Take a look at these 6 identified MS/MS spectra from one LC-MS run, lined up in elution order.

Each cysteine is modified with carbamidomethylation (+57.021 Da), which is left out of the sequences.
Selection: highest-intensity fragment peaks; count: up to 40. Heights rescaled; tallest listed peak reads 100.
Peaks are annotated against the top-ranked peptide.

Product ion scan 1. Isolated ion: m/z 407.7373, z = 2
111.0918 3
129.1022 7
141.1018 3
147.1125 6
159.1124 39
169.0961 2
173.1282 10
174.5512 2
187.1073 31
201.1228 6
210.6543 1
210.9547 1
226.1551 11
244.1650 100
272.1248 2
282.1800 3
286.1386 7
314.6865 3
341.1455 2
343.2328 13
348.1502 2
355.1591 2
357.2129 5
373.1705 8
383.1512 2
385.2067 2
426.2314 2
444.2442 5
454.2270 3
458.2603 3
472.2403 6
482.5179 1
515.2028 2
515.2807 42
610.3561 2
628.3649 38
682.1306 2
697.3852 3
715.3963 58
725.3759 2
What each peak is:
- y1, 147.1125
- y2, 244.1650
- y3, 343.2328
- y4, 458.2603
- y5, 515.2807
- y6, 628.3649
- y6^2, 314.6865
- y7, 715.3963
- b2, 187.1073
- b4, 357.2129
- b5, 472.2403
- y1-18, 129.1022
- y2-18, 226.1551
- y6-18, 610.3561
- y7-18, 697.3852
- b2-18, 169.0961
- b3-18, 282.1800
- b5-18, 454.2270
- a2, 159.1124
- a5, 444.2442
- SI-28 internal, 173.1282
- SI internal, 201.1228
- GDV internal, 272.1248
- IGD internal, 286.1386
- SIGD internal, 373.1705
- IGDV internal, 385.2067
Plausible peptides: {"VSIGDVPK": "99%"}

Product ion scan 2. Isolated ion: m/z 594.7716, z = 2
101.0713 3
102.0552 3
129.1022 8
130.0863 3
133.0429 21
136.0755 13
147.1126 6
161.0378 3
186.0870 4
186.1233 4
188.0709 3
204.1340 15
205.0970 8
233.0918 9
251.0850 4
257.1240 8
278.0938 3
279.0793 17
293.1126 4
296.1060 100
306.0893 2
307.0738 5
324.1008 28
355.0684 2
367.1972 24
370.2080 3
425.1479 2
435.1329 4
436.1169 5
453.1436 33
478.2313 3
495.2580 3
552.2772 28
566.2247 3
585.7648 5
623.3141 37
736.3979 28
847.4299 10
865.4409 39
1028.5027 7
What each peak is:
- y1, 147.1126
- y2, 204.1340
- y3, 367.1972
- y4, 495.2580
- y5, 552.2772
- y6, 623.3141
- y7, 736.3979
- y8, 865.4409
- y9, 1028.5027
- b2, 324.1008
- b3, 453.1436
- b4, 566.2247
- y1-18, 129.1022
- y1-17, 130.0863
- y2-18, 186.1233
- y4-17, 478.2313
- y8-18, 847.4299
- b2-18, 306.0893
- b3-18, 435.1329
- a1, 133.0429
- a2, 296.1060
- a3, 425.1479
- prec-18^2, 585.7648
- GQ internal, 186.0870
- AGQ internal, 257.1240
- YE internal, 293.1126
- LAGQ internal, 370.2080
- imm. Q, 101.0713
- imm. E, 102.0552
- imm. Y, 136.0755
Plausible peptides: {"CYELAGQYGK": "99%"}

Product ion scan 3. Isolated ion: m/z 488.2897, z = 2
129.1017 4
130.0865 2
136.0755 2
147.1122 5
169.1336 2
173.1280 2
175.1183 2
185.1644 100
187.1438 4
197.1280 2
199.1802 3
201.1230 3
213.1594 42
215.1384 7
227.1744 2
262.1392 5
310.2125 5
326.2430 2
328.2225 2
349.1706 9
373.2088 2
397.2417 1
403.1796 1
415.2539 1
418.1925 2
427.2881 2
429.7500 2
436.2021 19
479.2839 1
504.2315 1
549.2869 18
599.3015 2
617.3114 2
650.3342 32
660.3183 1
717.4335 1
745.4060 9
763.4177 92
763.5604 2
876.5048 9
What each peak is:
- y1, 147.1122
- y2, 262.1392
- y3, 349.1706
- y4, 436.2021
- y5, 549.2869
- y6, 650.3342
- y7, 763.4177
- y8, 876.5048
- b2, 213.1594
- b3, 326.2430
- b4, 427.2881
- y1-18, 129.1017
- y1-17, 130.0865
- y4-18, 418.1925
- y7-18, 745.4060
- y7-18^2, 373.2088
- y8-18^2, 429.7500
- a2, 185.1644
- prec-18^2, 479.2839
- LS-28 internal, 173.1280
- LT-28 internal, 187.1438
- LT-18 internal, 197.1280
- IL-28 internal, 199.1802
- LS internal, 201.1230
- LT internal, 215.1384
- IL internal, 227.1744
- ILT-18 internal, 310.2125
- ILT internal, 328.2225
- LSSD internal, 403.1796
- LTLS internal, 415.2539
Plausible peptides: {"VILTLSSDK": "99%"}

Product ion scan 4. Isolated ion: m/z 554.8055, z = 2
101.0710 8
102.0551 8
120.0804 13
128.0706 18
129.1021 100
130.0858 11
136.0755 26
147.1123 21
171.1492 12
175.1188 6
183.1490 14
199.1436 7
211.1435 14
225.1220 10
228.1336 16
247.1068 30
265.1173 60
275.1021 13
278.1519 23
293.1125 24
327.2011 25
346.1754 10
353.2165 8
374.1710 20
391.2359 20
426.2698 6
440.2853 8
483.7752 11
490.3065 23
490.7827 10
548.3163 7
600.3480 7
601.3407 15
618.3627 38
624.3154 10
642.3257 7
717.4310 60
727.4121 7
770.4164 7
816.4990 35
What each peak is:
- y1, 147.1123
- y2, 278.1519
- y3, 391.2359
- y4, 490.3065
- y5, 618.3627
- y6, 717.4310
- y7, 816.4990
- b2, 293.1125
- y1-18, 129.1021
- y1-17, 130.0858
- y5-17, 601.3407
- b2-18, 275.1021
- b3-18, 374.1710
- a1, 102.0551
- a2, 265.1173
- VV-28 internal, 171.1492
- VV internal, 199.1436
- VQ internal, 228.1336
- VVQ internal, 327.2011
- VVQV internal, 426.2698
- VQVL internal, 440.2853
- imm. Q, 101.0710
- imm. Y, 136.0755
Plausible peptides: {"EYVVQVLMK": "99%"}

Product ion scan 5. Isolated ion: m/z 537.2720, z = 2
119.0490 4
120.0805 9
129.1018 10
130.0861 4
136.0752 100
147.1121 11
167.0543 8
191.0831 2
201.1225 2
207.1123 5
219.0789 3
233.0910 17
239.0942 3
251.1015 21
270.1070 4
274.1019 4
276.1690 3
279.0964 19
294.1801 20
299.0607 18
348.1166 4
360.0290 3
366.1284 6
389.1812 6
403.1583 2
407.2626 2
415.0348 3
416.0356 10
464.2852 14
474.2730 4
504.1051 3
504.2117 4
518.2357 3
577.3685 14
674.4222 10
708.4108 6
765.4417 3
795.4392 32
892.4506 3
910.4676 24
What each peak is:
- y1, 147.1121
- y2, 294.1801
- y3, 407.2626
- y4, 464.2852
- y5, 577.3685
- y6, 708.4108
- y7, 795.4392
- y8, 910.4676
- b2, 279.0964
- b3, 366.1284
- y1-18, 129.1018
- y1-17, 130.0861
- y2-18, 276.1690
- y8-18, 892.4506
- b3-18, 348.1166
- a2, 251.1015
- SM-28 internal, 191.0831
- SM internal, 219.0789
- SMLG internal, 389.1812
- imm. F, 120.0805
- imm. Y, 136.0752
Plausible peptides: {"YDSMLGIFK": "99%"}

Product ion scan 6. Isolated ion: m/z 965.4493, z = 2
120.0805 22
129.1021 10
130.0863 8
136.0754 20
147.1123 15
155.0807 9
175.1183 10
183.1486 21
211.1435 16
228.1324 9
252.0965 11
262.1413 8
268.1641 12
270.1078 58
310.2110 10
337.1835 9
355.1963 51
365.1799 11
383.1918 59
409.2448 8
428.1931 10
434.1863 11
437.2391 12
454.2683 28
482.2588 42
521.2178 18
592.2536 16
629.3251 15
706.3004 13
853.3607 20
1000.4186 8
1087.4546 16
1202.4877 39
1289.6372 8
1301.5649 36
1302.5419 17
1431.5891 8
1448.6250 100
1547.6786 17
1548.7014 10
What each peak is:
- y1, 147.1123
- y2, 262.1413
- y4, 434.1863
- y5, 521.2178
- y6, 592.2536
- y7, 706.3004
- y8, 853.3607
- y9, 1000.4186
- y10, 1087.4546
- y11, 1202.4877
- y12, 1301.5649
- y13, 1448.6250
- y14, 1547.6786
- b3, 270.1078
- b4, 383.1918
- b5, 482.2588
- b6, 629.3251
- y1-18, 129.1021
- y1-17, 130.0863
- y13-17, 1431.5891
- b3-18, 252.0965
- b4-18, 365.1799
- a4, 355.1963
- GP internal, 155.0807
- PL-28 internal, 183.1486
- PL internal, 211.1435
- GPL internal, 268.1641
- PLV internal, 310.2110
- imm. F, 120.0805
Plausible peptides: {"DGPLVFVDSFFNASGDDK": "99%"}

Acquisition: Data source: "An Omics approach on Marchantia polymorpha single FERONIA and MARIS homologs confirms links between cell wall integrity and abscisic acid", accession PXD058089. Organism of origin: Marchantia polymorpha. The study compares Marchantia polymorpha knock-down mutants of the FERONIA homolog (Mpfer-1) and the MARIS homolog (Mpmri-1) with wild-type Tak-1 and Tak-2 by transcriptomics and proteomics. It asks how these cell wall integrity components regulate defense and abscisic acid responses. Experimental condition: run type: fraction series; material: thallus with rhizoids; pooled conditions: Tak-1, Tak-2, Mpfer-1, Mpmri-1; extract: strong cation exchange fractionation; fraction: SCX fraction 5. Digestion protease: trypsin. Fragment spectra were generated by HCD and measured on Q Exactive Plus.